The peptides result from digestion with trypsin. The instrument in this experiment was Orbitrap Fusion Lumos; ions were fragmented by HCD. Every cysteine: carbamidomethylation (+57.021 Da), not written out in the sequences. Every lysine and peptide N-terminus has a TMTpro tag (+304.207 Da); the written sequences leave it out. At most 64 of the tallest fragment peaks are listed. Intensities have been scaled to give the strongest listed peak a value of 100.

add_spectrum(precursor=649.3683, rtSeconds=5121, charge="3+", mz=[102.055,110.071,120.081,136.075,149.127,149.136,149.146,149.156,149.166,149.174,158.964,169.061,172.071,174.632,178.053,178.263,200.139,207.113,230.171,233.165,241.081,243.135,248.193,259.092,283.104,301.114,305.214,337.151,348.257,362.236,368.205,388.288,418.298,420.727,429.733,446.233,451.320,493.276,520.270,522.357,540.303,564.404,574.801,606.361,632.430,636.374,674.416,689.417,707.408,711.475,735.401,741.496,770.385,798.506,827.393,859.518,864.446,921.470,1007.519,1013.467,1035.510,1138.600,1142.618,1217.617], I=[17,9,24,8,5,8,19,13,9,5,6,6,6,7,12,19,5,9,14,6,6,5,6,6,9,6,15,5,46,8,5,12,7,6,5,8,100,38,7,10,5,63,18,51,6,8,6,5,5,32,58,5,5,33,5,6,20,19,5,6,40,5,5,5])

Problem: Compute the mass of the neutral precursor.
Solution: 1945.083 Da. Working: subtract the proton mass 1.00728 from the m/z, then multiply by 3.

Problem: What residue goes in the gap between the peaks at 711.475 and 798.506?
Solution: Taking the difference yields 87.031, in agreement with serine (S), residue mass 87.032.

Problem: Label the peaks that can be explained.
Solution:
  451.320 y1 +K
  564.404 y2 +L
  711.475 y3 +F
  798.506 y4 +S
  362.236 b1 +G
  493.276 b2 +M
  606.361 b3 +L
  735.401 b4 +E
  864.446 b5 +E
  921.470 b6 +G
  1035.510 b7 +N
  1217.617 b9-18
  707.408 a4
  1007.519 a7
  172.071 int GN
  241.081 int EE-18
  243.135 int LE
  259.092 int EE
  283.104 int EGN-18
  301.114 int EGN
  102.055 imm E
  120.081 imm F
  305.214 intact tag

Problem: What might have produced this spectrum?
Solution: GMLEEGNLSFLK
Estimated confidence: 99%

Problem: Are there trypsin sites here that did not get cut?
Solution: Zero missed sites.